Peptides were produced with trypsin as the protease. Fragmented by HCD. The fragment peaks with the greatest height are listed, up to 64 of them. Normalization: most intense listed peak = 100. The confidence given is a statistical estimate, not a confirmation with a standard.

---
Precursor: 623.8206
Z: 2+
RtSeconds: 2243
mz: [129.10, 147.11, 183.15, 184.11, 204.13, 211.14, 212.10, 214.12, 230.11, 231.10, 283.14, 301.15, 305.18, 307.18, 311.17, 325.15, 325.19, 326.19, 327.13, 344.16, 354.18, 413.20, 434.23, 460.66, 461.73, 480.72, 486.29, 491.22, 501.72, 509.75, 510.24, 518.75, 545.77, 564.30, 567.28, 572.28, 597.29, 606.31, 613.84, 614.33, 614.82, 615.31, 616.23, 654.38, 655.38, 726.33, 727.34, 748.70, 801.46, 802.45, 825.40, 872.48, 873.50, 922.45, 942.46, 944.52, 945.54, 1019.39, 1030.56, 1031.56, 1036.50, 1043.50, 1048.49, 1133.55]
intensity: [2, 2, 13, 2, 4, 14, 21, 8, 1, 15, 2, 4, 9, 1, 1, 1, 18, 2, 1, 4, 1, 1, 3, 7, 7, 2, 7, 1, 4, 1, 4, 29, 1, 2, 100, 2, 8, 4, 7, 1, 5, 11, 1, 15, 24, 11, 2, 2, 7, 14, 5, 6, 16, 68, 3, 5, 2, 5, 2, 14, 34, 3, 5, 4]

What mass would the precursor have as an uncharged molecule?
Taking the proton mass 1.00728 off the m/z and then multiplying by 2 gives 1245.627 Da.

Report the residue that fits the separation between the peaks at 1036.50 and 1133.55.
A difference of 97.05 is observed; it matches proline (P), residue mass 97.05.

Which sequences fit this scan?
LPNPVEYETGK
Reliability: high, 99%

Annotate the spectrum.
567.28 = y10++ | 922.45 = y8 | 1036.50 = y9 | 518.75 = y9++ | 212.10 = int PN | 325.19 = b3 | 231.10 = int ET | 211.14 = b2 | 183.15 = a2 | 615.31 = prec-NH3++ | 726.33 = y6 | 305.18 = y3 | 597.29 = y5 | 461.73 = y8++ | 825.40 = y7 | 1133.55 = y10 | 204.13 = y2 | 510.24 = y9-NH3++ | 1043.50 = b9 | 434.23 = y4 | 942.46 = b8 | 147.11 = y1 | 129.10 = y1-H2O | 184.11 = int PN-CO | 509.75 = y9-H2O++ | 311.17 = int NPV | 307.18 = b3-H2O | 413.20 = y7++